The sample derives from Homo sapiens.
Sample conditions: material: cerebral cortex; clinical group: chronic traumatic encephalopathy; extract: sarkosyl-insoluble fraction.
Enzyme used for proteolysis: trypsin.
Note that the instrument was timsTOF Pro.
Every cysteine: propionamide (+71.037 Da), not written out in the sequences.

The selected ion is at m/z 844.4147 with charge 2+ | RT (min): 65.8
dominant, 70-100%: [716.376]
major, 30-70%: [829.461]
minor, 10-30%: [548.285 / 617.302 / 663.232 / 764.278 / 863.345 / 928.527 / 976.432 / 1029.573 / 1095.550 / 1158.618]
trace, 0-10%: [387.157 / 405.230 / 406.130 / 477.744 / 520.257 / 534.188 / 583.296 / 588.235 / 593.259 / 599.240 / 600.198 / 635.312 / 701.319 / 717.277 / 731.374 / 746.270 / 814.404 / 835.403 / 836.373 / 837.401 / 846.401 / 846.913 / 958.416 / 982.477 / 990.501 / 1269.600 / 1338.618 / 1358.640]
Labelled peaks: 593.259 [y(5)], 835.403 [b(8)], 982.477 [b(9) +F], 1095.550 [b(10) +L], 548.285 [b(10)^2+], 1269.600 [b(11) +C], 635.312 [b(11)^2+], 1338.618 [b(12)-H2O]
Proposed peptide: AALQEGHQFLCSIEA - 90%
Modified residues: only the fixed ones
Molecular formula: C73H114N20O24S
Organism: Homo sapiens
Order taken from the database: A1-Q8, S12-A15